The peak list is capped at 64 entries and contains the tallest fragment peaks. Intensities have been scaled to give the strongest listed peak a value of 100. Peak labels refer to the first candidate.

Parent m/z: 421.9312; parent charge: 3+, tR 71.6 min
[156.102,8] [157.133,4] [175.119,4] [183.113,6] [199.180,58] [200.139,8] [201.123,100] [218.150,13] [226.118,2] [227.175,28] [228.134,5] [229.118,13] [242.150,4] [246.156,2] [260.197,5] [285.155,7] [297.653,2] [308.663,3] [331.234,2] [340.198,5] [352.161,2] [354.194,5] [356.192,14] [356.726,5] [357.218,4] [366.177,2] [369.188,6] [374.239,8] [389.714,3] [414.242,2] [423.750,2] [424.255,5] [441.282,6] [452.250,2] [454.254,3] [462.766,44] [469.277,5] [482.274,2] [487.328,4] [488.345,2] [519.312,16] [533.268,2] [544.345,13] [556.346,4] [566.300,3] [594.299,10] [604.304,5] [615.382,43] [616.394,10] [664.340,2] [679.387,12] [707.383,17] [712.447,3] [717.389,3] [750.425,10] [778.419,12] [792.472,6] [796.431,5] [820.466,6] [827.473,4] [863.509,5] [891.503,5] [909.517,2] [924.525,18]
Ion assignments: [(218.150, "y2 +AK"), (331.234, "y3 +L"), (556.346, "y6 +PGA"), (712.447, "y7 +R"), (356.726, "y7(2+)"), (827.473, "y8 +D"), (414.242, "y8(2+)"), (924.525, "y9 +P"), (462.766, "y9(2+)"), (519.312, "y10(2+) +L"), (227.175, "b2 +LL"), (200.139, "y2-H2O"), (201.123, "y2-NH3"), (454.254, "y9-NH3(2+)"), (199.180, "a2"), (226.118, "int PGA"), (242.150, "int GAL"), (369.188, "int PDR"), (482.274, "int LPDR"), (594.299, "int PDRPGA")]
Sequence: LLLPDRPGALAK
Confidence: 0.99
Modified residues: none; Calculated monoisotopic mass: 1262.7711 Da; Share of listed intensity explained: 53%; Measured neutral mass: 1262.772 Da

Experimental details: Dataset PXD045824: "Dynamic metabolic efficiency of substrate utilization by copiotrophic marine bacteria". Species in the dataset: Alteromonas macleodii and Ruegeria pomeroyi DSS-3. Sample conditions: strain: DSS-3; material: cells; medium: glucose + acetate. The sample was digested using trypsin. Recorded on Orbitrap Fusion.